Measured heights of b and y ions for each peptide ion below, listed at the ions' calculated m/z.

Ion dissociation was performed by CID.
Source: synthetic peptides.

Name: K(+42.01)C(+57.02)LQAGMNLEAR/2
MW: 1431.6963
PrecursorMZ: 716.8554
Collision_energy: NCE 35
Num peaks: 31
246.156 12 y2+
331.143 30 b2+
350.676 2 b6++
367.187 7 y6++
375.199 31 y3+
395.697 1 y7++
416.196 6 b7++
431.216 7 y8++
444.228 35 b3+
473.218 7 b8++
488.283 18 y4+
495.245 7 y9++
551.787 7 y10++
572.286 35 b4+
594.281 10 b10++
602.326 34 y5+
629.800 17 b11++
631.803 23 y11++
643.323 48 b5+
700.345 46 b6+
733.366 16 y6+
790.388 100 y7+
831.385 11 b7+
861.425 90 y8+
945.428 11 b8+
989.483 67 y9+
1058.512 23 b9+
1102.567 65 y10+
1187.555 20 b10+
1258.592 14 b11+
1262.598 8 y11+

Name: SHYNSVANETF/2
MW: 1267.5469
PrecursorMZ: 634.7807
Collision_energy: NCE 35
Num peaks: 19
225.098 3 b2+
267.134 31 y2+
388.162 3 b3+
396.177 6 y3+
437.196 2 b8++
502.204 37 b4+
510.219 13 y4+
552.241 100 b10++
581.257 31 y5+
589.237 8 b5+
680.325 6 y6+
688.305 50 b6+
759.342 42 b7+
767.357 5 y7+
873.385 23 b8+
881.400 2 y8+
1002.428 54 b9+
1044.463 2 y9+
1103.475 20 b10+

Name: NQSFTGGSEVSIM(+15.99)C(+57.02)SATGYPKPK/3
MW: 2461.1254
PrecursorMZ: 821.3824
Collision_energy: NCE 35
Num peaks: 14
243.109 2 b2+
330.141 1 b3+
469.313 1 y4+
578.257 2 b5+
728.352 3 y13++
777.886 3 y14++
790.446 3 y7+
842.408 1 y15++
885.924 4 y16++
914.434 9 y17++
942.945 25 y18++
993.469 40 y19++
1067.003 39 y20++
1110.519 100 y21++

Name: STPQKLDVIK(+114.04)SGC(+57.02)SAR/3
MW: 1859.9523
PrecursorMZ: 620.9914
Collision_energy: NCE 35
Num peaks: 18
189.087 5 b2+
440.209 41 y7++
493.219 9 y4+
496.751 18 y8++
546.285 27 y9++
550.240 32 y5+
603.798 73 y10++
612.851 14 b10++
637.272 68 y6+
656.367 5 b11++
660.340 5 y11++
724.388 9 y12++
770.404 9 b7+
808.409 5 b14++
836.944 100 y14++
869.473 14 b8+
879.410 18 y7+
982.557 14 b9+

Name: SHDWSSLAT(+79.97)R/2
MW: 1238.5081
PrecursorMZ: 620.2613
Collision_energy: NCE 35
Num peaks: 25
175.119 4 y1+
225.098 100 b2+
314.147 7 y5++
340.125 60 b3+
350.638 2 b6++
356.133 6 y2+
357.663 4 y6++
407.180 2 b7++
427.170 6 y3+
442.698 18 b8++
450.702 22 y7++
508.216 5 y8++
526.204 69 b4+
533.206 10 b9++
540.254 15 y4+
576.745 35 y9++
613.237 9 b5+
627.286 8 y5+
700.269 5 b6+
714.318 54 y6+
813.353 17 b7+
884.390 28 b8+
900.398 52 y7+
1015.424 100 y8+
1065.404 3 b9+

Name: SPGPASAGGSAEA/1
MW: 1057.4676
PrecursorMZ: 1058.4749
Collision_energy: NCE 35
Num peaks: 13
410.203 2 b5+
562.247 3 y7+
568.273 3 b7+
625.294 4 b8+
649.279 6 y8+
682.315 1 b9+
720.316 2 y9+
769.348 8 b10+
817.369 19 y10+
840.385 19 b11+
874.390 100 y11+
969.427 45 b12+
971.443 11 y12+

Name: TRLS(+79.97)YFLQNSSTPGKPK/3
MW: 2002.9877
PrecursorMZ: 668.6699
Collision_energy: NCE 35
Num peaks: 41
244.166 19 y2+
258.156 5 b2+
263.671 8 y5++
314.195 3 y6++
351.155 3 b5++
357.711 4 y7++
371.240 15 b3+
372.261 6 y3+
401.227 8 y8++
429.282 7 y4+
458.248 17 y9++
481.231 4 b7++
522.278 19 y10++
526.335 100 y5+
538.238 20 b4+
545.260 12 b8++
578.820 23 y11++
602.282 19 b9++
627.382 46 y6+
645.798 48 b10++
652.354 17 y12++
689.314 8 b11++
701.302 9 b5+
714.414 56 y7+
733.886 19 y13++
739.837 2 b12++
788.364 7 b13++
801.446 44 y8+
816.875 20 b14++
817.385 7 y14++
848.370 52 b6+
873.927 3 y15++
880.922 21 b15++
915.489 57 y9+
929.448 15 b16++
961.454 38 b7+
1043.548 11 y10+
1089.513 21 b8+
1203.556 4 b9+
1290.588 2 b10+
1478.667 1 b12+